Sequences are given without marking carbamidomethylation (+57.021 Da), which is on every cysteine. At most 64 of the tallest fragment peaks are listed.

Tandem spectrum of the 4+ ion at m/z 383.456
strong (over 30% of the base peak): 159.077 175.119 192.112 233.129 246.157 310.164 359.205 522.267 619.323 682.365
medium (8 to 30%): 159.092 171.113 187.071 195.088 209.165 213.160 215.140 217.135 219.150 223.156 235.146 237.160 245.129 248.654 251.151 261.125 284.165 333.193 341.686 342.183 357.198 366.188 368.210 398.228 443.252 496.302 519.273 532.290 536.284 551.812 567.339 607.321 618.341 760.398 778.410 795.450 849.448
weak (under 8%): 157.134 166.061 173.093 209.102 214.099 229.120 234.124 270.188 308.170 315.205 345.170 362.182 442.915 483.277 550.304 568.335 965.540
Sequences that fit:
1. DAELHGLLDAIHAR	99%
Molecular formula: C66H107N21O21
Calculated monoisotopic mass: 1529.7950 Da
Matched intensity: 37%
Bond coverage: 10 of 13
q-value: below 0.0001
Protein's organism: Bombyx mori
Neutral mass: 1529.795 Da
Explained peaks: a2 159.077, y1 175.119, b2 187.071, y3^2 192.112, y2 246.157, y4^2 248.654, int LHG 308.170, y6^2 341.686, y3-NH3 366.188, y10^3 368.210, y7^2 398.228, y9^2 483.277, y4 496.302, y10^2 551.812, y5 567.339, y6 682.365, y7 795.450, b8 849.448

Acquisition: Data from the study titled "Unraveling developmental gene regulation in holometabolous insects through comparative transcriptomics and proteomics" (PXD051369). The sample derives from Bombyx mori. The sample: material: whole animal; time: pupa, day 3 post-pupation; stage: pupa. Proteins were proteolysed with trypsin. Instrument: Orbitrap Exploris 480, HCD.